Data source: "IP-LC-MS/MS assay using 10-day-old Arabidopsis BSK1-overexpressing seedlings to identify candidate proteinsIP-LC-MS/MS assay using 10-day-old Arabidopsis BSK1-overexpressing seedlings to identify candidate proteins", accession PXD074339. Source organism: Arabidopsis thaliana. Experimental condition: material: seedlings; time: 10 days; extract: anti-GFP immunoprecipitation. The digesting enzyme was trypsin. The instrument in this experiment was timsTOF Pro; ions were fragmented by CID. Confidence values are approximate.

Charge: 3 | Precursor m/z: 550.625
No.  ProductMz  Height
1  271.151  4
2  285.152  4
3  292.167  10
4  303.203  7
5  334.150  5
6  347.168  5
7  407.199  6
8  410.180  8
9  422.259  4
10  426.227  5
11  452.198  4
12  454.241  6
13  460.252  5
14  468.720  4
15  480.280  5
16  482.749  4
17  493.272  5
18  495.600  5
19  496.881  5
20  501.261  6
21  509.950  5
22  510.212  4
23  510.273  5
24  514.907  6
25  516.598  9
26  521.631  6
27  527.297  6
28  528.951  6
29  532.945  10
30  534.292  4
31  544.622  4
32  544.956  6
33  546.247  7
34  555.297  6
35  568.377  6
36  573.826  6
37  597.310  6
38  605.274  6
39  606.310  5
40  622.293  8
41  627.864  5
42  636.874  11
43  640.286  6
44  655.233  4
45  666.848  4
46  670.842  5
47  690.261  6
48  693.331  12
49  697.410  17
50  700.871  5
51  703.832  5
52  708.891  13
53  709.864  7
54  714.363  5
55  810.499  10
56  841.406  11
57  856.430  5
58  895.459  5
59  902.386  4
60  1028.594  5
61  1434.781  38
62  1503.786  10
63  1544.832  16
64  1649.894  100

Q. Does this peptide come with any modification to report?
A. No, none to report.

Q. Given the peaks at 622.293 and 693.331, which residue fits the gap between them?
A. A difference of 71.038 is observed; it matches alanine (A), residue mass 71.037.

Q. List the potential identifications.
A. SQYKDAFLEKHGVK, 99%

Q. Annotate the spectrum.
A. [(303.203, "y3"), (347.168, "b6^2+"), (407.199, "int(YKD)"), (422.259, "y4-H2O"), (544.622, "precursor-H2O^3+"), (544.956, "precursor-NH3^3+"), (597.310, "b10-NH3^2+"), (605.274, "b5-NH3"), (622.293, "b5"), (627.864, "y11-NH3^2+"), (693.331, "b6"), (697.410, "y6"), (708.891, "y12-H2O^2+"), (810.499, "y7"), (1028.594, "y9"), (1434.781, "y12"), (1503.786, "b13"), (1544.832, "y13-H2O"), (1649.894, "precursor")]

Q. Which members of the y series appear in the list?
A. y3, y6, y7, y9 and y12.